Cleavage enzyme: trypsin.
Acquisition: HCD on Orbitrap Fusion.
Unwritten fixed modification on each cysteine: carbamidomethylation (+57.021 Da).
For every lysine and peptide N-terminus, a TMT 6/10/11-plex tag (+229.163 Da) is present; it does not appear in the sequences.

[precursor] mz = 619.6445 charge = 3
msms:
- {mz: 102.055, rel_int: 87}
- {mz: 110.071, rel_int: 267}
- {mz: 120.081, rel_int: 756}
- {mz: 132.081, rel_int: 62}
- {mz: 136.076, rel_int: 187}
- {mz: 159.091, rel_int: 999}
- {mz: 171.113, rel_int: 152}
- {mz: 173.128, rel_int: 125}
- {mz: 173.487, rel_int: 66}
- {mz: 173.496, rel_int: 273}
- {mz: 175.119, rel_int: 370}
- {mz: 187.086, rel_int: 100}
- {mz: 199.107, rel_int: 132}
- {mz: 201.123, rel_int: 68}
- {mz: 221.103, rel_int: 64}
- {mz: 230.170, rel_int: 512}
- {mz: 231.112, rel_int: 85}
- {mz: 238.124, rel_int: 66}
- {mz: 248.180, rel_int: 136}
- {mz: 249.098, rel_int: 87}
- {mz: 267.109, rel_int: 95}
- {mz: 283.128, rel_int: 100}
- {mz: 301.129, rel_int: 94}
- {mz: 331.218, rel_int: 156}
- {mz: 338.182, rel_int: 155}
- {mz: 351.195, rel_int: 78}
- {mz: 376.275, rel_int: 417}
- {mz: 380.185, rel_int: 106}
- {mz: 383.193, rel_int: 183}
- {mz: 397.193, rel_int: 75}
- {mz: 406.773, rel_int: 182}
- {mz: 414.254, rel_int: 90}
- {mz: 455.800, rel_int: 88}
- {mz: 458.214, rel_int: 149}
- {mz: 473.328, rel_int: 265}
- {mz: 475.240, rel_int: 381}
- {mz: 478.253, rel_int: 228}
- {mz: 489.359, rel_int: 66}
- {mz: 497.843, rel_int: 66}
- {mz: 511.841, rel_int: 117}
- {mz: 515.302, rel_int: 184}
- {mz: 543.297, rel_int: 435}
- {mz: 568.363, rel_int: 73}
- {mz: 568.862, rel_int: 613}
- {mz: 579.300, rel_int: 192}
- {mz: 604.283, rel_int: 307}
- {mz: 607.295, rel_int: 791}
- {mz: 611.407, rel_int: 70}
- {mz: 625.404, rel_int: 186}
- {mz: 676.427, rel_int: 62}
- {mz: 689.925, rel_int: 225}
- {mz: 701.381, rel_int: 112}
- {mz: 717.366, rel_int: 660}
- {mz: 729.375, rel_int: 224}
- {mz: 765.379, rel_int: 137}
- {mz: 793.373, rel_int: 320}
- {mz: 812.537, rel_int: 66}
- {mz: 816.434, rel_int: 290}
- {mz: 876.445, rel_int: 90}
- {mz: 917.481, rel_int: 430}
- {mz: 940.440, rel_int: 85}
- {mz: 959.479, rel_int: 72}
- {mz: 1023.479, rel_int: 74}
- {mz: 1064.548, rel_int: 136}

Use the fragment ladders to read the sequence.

Precursor record: m/z 619.6445 | charge 3+ | neutral mass 1855.912 Da.

For the y series, read from the C-terminus and start from water plus a proton (19.018):
y1 175.119: +156.101 = R
y2 338.182: +163.063 = Y
y3 475.240: +137.058 = H
y4 604.283: +129.043 = E
y5 717.366: +113.083 = L/I
y6 816.434: +99.068 = V
y7 917.481: +101.047 = T
y8 1064.548: +147.067 = F
Gap from the last y ion to MH+: 792.37 = a stretch of undetermined residues

b ladder as read from the N-terminus, with a proton (1.007) as the base:
b1 331.218: +330.211 = T with the terminal +229.16
b2 478.253: +147.035 = M(+15.99)
b3 607.295: +129.042 = E
b4 793.373: +186.078 = W
b5 940.440: +147.067 = F

We match the spectrum to TM(ox)EWFTVLEHYR, calculated mass 1855.913 Da. Caveat: nothing in these steps tells L from I.

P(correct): 99%
Fragment matches:
immonium E: 102.055
immonium H: 110.071
immonium F: 120.081
immonium Y: 136.076
immonium W: 159.091
TV-CO internal: 173.128
y1: 175.119
TV internal: 201.123
cleaved tag: 230.170
y3^2: 238.124
EH-H2O internal: 249.098
EH internal: 267.109
HY internal: 301.129
b1: 331.218
y2: 338.182
b2-CH4SO: 414.254
y3-NH3: 458.214
y3: 475.240
b2: 478.253
b3-CH4SO: 543.297
a3: 579.300
y4: 604.283
b3: 607.295
y5: 717.366
b4-CH4SO: 729.375
a4: 765.379
b4: 793.373
y6: 816.434
b5-CH4SO: 876.445
y7: 917.481
b5: 940.440
b6-H2O: 1023.479
y8: 1064.548